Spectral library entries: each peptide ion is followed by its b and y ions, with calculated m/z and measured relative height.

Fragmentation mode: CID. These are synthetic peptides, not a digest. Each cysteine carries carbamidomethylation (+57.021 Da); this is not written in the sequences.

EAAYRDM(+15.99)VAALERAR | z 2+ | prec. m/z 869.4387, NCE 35
246.156 1 y2
272.124 2 b3
402.257 10 y3
427.179 1 b7^2
512.232 1 b9^2
516.785 1 y9^2
574.298 3 y10^2
591.289 16 b5
644.384 1 y5
652.349 3 y11^2
706.315 72 b6
715.421 6 y6
733.880 5 y12^2
746.864 5 b13^2
769.399 7 y13^2
782.383 100 b14^2
786.458 10 y7
804.917 47 y14^2
853.351 11 b7
885.526 2 y8
952.419 1 b8
1023.456 5 b9
1032.562 44 y9
1094.494 1 b10
1147.589 9 y10
1207.578 2 b11
1336.620 13 b12
1563.758 7 b14

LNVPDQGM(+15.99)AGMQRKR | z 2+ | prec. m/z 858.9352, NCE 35
303.214 1 y2
327.203 2 b3
423.740 1 y7^2
424.255 1 b4
459.315 1 y3
525.768 1 y9^2
539.282 2 b5
587.374 1 y4
589.798 100 y10^2
647.311 4 y11^2
667.341 1 b6
695.838 5 y12^2
707.832 1 b13^2
718.414 1 y5
724.362 1 b7
745.372 4 y13^2
771.879 2 b14^2
775.436 3 y6
802.393 1 y14^2
846.473 3 y7
1050.530 1 y9
1130.497 1 b11
1178.588 1 y10
1258.555 1 b12
1293.615 1 y11
1390.668 1 y12
1414.657 1 b13
1542.752 14 b14

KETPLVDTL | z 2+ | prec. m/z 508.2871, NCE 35
233.150 10 y2
258.145 1 b2
285.168 1 b5^2
334.703 2 b6^2
348.177 41 y3
359.193 28 b3
392.216 1 b7^2
442.740 42 b8^2
447.245 7 y4
456.245 1 b4
560.329 1 y5
569.329 15 b5
657.382 29 y6
668.398 100 b6
758.429 2 y7
783.425 18 b7
884.472 21 b8
887.472 1 y8

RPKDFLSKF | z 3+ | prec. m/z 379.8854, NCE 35
166.086 40 y1
191.110 1 y3^2
191.632 1 b3^2
247.652 2 y4^2
249.145 53 b4^2
254.161 55 b2
294.181 8 y2
321.186 21 y5^2
322.679 37 b5^2
381.213 1 y3
382.256 3 b3
422.737 3 b7^2
442.747 27 y7^2
486.785 100 b8^2
491.274 6 y8^2
494.297 59 y4
497.283 36 b4
641.366 23 y5
644.352 3 b5
756.393 5 y6
757.436 9 b6
844.468 9 b7
981.540 1 y8

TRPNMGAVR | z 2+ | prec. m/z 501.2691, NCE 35
175.119 26 y1
258.156 21 b2
267.147 1 y5^2
274.187 3 y2
324.168 1 y6^2
329.160 4 b6^2
345.224 1 y3
355.209 2 b3
364.679 4 b7^2
372.695 19 y7^2
402.246 8 y4
414.213 5 b8^2
469.252 15 b4
533.286 6 y5
600.292 2 b5
647.329 3 y6
657.314 7 b6
728.351 22 b7
744.382 100 y7
827.419 26 b8
900.483 1 y8

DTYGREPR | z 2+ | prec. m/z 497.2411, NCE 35
175.119 15 y1
217.082 1 b2
272.172 90 y2
279.161 1 y4^2
297.138 1 b5^2
307.672 1 y5^2
389.204 3 y6^2
401.214 2 y3
410.185 2 b7^2
437.167 2 b4
439.728 65 y7^2
593.268 5 b5
614.337 3 y5
722.310 100 b6
777.400 1 y6
819.363 7 b7

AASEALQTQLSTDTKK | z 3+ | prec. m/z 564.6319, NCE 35
188.631 1 y3^2
230.114 1 b3
246.145 1 y4^2
275.208 1 y2
296.669 1 y5^2
340.185 1 y6^2
359.156 1 b4
376.255 1 y3
396.727 1 y7^2
430.193 2 b5
460.756 1 y8^2
491.282 1 y4
511.280 100 y9^2
543.277 2 b6
575.309 4 y10^2
592.330 1 y5
631.851 18 y11^2
667.370 28 y12^2
671.336 1 b7
679.362 2 y6
731.891 12 y13^2
772.384 1 b8
773.391 1 b15^2
775.407 96 y14^2
792.446 1 y7
810.926 5 y15^2
900.442 1 b9
920.505 1 y8
1013.526 1 b10
1021.552 1 y9
1201.606 1 b12

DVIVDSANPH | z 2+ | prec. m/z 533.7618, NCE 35
156.077 2 y1
215.103 28 b2
253.130 12 y2
263.124 1 y5^2
328.187 53 b3
367.172 26 y3
370.172 1 y7^2
426.714 100 y8^2
427.255 100 b4
438.210 13 y4
476.248 1 y9^2
525.242 15 y5
542.282 3 b5
629.314 11 b6
640.269 84 y6
700.351 26 b7
739.337 89 y7
814.394 16 b8
852.421 44 y8
911.447 1 b9
951.489 1 y9

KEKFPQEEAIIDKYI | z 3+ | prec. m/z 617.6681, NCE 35
212.134 1 y3^2
258.145 3 b2
267.158 1 b4^2
295.165 15 y2
315.684 1 b5^2
326.189 1 y5^2
382.731 2 y6^2
386.240 3 b3
418.250 2 y7^2
423.260 5 y3
444.235 24 b7^2
482.771 4 y8^2
508.756 11 b8^2
533.308 13 b4
538.287 14 y4
544.275 19 b9^2
547.292 3 y9^2
600.817 33 b10^2
630.361 2 b5
651.371 20 y5
657.359 14 b11^2
659.848 8 y11^2
714.872 34 b12^2
733.382 4 y12^2
758.420 3 b6
764.455 13 y6
778.920 100 b13^2
797.430 8 y13^2
835.492 10 y7
860.451 35 b14^2
861.951 24 y14^2
887.462 3 b7
964.535 4 y8
1016.505 2 b8
1087.542 2 b9
1093.578 2 y9
1200.626 2 b10
1221.636 1 y10
1313.710 1 b11
1318.689 1 y11
1428.737 1 b12
1465.757 1 y12